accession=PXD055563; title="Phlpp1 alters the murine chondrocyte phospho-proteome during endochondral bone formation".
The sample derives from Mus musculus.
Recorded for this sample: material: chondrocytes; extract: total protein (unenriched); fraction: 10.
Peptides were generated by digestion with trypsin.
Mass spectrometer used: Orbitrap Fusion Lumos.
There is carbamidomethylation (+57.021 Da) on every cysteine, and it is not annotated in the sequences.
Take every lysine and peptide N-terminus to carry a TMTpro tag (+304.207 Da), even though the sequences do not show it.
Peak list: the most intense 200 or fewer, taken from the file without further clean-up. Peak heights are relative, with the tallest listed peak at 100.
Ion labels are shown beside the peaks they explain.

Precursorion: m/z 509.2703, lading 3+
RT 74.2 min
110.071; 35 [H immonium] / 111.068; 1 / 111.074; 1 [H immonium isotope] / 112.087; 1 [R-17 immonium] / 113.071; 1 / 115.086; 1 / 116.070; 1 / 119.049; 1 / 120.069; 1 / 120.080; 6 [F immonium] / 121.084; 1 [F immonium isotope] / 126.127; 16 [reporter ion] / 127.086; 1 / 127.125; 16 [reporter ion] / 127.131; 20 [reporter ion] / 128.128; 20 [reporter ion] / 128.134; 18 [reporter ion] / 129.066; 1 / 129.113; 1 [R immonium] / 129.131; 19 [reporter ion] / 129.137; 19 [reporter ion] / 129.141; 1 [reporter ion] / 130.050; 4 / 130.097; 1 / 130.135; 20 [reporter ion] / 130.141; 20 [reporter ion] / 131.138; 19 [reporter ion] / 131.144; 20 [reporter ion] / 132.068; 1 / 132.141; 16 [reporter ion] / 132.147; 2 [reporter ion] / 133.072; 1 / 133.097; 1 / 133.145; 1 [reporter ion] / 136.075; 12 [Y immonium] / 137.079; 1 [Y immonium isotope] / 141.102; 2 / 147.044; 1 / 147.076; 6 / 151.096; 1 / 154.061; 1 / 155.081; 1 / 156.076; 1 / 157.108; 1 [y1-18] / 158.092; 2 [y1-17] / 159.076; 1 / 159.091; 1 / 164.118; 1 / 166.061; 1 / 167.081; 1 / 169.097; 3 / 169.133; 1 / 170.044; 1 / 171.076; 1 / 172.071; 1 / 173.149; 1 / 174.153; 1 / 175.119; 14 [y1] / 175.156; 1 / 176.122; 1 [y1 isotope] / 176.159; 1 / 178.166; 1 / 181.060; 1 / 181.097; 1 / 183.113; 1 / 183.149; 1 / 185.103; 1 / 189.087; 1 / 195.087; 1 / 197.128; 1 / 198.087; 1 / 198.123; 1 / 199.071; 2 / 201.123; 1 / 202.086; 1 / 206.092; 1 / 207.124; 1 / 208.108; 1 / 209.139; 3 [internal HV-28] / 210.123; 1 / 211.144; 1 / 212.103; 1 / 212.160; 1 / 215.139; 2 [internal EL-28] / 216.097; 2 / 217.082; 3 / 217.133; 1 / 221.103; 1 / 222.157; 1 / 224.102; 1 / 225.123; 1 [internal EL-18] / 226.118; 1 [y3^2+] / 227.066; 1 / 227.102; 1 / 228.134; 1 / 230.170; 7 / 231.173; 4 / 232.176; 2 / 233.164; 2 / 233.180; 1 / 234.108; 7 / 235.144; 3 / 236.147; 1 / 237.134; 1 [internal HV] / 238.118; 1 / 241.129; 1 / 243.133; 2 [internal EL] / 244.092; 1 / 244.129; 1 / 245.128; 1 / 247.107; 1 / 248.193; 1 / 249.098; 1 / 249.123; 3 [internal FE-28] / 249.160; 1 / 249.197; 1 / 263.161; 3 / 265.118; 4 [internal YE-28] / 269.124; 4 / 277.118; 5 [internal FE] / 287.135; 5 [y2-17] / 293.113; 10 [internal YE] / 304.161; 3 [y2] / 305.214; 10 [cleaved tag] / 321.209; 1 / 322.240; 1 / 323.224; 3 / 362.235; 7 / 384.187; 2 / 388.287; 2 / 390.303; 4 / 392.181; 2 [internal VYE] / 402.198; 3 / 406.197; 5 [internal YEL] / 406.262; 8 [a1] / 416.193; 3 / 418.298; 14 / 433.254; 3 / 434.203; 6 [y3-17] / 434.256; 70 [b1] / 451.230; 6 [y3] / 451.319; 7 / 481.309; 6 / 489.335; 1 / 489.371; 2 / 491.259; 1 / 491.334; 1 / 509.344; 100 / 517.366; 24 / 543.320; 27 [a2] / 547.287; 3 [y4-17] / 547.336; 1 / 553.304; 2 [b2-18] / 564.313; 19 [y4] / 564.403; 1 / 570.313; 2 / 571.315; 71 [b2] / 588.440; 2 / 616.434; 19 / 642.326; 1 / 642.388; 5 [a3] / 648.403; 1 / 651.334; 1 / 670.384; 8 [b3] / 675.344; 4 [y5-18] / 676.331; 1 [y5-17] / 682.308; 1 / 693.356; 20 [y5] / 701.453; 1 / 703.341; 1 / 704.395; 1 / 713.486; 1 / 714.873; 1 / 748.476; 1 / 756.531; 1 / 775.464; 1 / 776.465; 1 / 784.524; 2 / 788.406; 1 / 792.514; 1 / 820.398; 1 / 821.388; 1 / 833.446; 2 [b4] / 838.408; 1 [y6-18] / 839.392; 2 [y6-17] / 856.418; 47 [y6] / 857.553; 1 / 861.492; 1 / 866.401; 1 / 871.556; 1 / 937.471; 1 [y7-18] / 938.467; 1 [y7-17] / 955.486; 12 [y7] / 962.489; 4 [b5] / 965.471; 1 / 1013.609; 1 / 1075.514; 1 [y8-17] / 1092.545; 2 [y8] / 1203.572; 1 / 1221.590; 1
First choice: EHVYELFER (0.99)
Chemical formula: C64[13C]7H105N15[15N]2O20
Calculated mass: 1524.7897 Da
Precursor error: -0.4 ppm
Intensity explained: 69%
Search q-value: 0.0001
Protein: Spliceosome associated factor 3, U4/U6 recycling protein (Sart3, Q9JLI8)
Protein positions: 168-176
Taxon: Mus musculus
Order not fixed by the main ion series: none